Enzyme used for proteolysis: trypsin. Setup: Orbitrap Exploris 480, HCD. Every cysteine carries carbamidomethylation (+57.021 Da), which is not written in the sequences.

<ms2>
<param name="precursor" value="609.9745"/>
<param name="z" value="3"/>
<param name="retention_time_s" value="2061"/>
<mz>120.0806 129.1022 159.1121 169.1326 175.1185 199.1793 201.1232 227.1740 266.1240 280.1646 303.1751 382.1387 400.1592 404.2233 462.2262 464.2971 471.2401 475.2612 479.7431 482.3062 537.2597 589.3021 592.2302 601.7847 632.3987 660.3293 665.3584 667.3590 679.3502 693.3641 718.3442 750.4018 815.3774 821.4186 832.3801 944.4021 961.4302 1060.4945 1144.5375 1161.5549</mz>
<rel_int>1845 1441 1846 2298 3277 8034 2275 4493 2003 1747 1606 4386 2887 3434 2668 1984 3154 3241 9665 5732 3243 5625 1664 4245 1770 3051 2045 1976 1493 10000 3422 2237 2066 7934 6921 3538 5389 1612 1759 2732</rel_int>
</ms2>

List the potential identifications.
LLEDPVTVENENATQR - 99%

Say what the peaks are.
* 175.12 = y1
* 303.18 = y2
* 404.22 = y3
* 475.26 = y4
* 589.30 = y5
* 718.34 = y6
* 832.38 = y7
* 961.43 = y8
* 1060.49 = y9
* 1161.55 = y10
* 227.17 = b2
* 471.24 = b4
* 667.36 = b6
* 944.40 = y8-NH3
* 750.40 = b7-H2O
* 199.18 = a2
* 201.12 = int. VT

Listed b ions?
b2, b4 and b6.

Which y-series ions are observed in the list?
y1, y2, y3, y4, y5, y6, y7, y8, y9 and y10.